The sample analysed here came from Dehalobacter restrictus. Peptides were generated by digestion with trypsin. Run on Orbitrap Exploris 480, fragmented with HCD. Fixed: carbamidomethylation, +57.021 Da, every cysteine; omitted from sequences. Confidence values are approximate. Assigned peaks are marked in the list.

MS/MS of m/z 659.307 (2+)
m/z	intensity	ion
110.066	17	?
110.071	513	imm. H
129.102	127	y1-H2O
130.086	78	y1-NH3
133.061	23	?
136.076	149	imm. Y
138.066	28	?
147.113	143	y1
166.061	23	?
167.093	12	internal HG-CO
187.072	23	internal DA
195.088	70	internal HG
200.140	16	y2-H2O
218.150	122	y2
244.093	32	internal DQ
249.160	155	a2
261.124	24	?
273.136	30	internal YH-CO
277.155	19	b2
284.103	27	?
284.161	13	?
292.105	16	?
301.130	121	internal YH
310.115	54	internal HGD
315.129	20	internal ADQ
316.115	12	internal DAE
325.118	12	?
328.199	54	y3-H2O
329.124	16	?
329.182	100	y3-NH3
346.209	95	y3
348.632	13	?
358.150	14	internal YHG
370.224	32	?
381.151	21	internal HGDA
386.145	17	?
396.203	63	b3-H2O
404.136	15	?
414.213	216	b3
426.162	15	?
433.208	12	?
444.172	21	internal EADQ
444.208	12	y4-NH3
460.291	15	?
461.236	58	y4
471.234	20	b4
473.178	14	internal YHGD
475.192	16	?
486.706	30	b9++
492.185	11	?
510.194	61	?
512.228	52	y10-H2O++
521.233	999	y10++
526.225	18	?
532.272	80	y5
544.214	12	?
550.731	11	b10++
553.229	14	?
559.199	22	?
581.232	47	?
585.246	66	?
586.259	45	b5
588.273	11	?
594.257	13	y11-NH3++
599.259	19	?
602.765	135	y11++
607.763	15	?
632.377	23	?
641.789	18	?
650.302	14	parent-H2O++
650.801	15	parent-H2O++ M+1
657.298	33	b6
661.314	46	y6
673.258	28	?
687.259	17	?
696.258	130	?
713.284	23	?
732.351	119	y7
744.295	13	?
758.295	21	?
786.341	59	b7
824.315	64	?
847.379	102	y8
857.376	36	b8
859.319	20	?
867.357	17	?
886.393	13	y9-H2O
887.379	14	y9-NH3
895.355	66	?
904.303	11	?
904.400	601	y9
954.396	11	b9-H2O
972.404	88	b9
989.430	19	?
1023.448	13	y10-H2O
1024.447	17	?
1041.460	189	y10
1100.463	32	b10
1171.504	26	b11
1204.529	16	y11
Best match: IYHGDAEADQAK - very strong
Monoisotopic mass: 1316.5997 Da | Backbone bonds with an ion: 11 of 11 | Taxon: Dehalobacter restrictus | Stretches of unproven order: none